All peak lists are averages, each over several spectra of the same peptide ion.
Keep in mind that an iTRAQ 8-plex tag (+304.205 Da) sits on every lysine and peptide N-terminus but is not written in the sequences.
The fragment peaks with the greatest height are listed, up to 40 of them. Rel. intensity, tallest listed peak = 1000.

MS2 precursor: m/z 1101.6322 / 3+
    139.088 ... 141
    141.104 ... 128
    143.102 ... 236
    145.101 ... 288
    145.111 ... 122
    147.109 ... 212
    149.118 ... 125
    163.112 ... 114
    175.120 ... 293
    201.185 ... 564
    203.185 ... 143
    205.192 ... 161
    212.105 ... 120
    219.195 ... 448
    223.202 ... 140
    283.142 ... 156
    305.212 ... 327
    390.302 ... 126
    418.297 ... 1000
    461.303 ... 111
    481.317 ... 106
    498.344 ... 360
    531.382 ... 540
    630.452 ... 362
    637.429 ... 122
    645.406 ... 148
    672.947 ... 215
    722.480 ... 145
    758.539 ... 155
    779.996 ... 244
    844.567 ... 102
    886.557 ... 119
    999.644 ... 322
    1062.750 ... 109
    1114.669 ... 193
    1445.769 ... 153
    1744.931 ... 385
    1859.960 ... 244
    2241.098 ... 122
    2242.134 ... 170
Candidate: LIVKPNAVN[+0.9840]GELSEDDIQLFPLLR, probability 99%
Modified residues: deamidation on N9
Matched intensity: 62%
Marked peaks: y1+ 175.120; PN internal 212.105; PNA internal 283.142; cleaved tag 305.212; a1+ 390.302; b1+ 418.297; y4-NH3+ 481.317; y4+ 498.344; b2+ 531.382; b3+ 630.452; b6++ 637.429; y5+ 645.406; b7++ 672.947; b8++ 722.480; b9++ 779.996; y7+ 886.557; y8+ 999.644; b4+ 1062.750; y9+ 1114.669; y12+ 1445.769; y15+ 1744.931; y16+ 1859.960

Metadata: This one is from Escherichia coli. Fragmentation type: HCD.